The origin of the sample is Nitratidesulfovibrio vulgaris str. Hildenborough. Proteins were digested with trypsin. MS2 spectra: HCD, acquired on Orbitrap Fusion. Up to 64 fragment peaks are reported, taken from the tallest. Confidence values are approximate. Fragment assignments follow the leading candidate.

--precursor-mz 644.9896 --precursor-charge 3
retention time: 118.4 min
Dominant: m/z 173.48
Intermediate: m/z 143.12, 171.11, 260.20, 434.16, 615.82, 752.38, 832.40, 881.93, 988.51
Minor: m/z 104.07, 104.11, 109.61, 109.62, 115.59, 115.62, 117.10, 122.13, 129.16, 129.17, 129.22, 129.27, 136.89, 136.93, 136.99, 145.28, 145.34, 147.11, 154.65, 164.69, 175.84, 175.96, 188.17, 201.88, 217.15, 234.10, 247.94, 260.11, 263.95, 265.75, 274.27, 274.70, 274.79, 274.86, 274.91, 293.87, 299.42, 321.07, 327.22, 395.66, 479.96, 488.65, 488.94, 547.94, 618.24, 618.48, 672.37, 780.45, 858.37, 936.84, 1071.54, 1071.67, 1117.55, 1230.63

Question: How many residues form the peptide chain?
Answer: It has 17 residues.

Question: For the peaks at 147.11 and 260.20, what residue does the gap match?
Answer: The residue mass of leucine or isoleucine (L/I) is 113.08, which matches the gap of 113.09.

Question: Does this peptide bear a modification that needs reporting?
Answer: Yes, record carbamidomethylation on C4 and carbamidomethylation on C5.

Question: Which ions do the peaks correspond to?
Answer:
ion	m/z
y1 +K	147.11
y2 +L	260.20
y9	988.51
y10 +E	1117.55
y11 +L	1230.63
y11²⁺	615.82
y12²⁺ +L	672.37
y13²⁺ +C[+57.0215]	752.38
y14²⁺ +C[+57.0215]	832.40
y15²⁺ +V	881.93
b2 +GL	171.11
a2	143.12
C[+57.0215]C[+57.0215]L internal	434.16

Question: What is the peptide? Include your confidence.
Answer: GLVC[+57.0215]C[+57.0215]LLEGADREAELK (almost certain)

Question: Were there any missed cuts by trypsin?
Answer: missed=1; after R12.

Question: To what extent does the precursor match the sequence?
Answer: +1.3 ppm, based on a calculated m/z of 644.9888.

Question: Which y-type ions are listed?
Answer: y1, y2, y9, y10, y11, y12, y13, y14 and y15.